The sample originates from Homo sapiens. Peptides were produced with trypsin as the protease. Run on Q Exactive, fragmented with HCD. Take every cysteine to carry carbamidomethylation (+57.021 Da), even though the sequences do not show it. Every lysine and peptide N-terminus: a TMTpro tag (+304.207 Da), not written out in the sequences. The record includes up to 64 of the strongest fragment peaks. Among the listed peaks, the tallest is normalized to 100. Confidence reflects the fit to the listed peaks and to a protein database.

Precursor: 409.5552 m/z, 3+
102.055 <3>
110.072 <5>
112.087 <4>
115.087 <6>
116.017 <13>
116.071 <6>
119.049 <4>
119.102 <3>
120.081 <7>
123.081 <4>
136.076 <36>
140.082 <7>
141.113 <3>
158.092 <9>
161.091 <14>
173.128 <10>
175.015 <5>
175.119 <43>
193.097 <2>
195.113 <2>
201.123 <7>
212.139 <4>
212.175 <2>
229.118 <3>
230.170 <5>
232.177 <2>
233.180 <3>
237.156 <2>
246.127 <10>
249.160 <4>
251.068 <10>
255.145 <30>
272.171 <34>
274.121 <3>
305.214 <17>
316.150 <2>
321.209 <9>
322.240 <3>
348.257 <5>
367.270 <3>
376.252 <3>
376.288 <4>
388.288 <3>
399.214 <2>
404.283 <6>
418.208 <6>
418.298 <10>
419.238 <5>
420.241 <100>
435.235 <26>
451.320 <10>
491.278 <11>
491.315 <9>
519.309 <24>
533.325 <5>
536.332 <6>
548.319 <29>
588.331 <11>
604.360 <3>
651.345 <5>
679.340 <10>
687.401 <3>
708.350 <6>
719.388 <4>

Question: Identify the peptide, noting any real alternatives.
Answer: DVCLYPR (confidence 99%)

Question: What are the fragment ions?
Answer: {"175.119": "y(1)+ +R", "272.171": "y(2)+ +P", "435.235": "y(3)+ +Y", "548.319": "y(4)+ +L", "708.350": "y(5)+ +C", "420.241": "b(1)+ +D", "519.309": "b(2)+ +V", "679.340": "b(3)+ +C", "158.092": "y(1)-NH3+", "255.145": "y(2)-NH3+", "418.208": "y(3)-NH3+", "491.315": "a(2)+", "651.345": "a(3)+", "246.127": "internal CL-CO", "274.121": "internal CL", "112.087": "Imm-R-NH3", "136.076": "Imm-Y", "305.214": "cleaved tag"}

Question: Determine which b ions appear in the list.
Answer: b1, b2 and b3.

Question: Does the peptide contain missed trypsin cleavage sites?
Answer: No.

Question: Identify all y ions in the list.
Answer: y1, y2, y3, y4 and y5.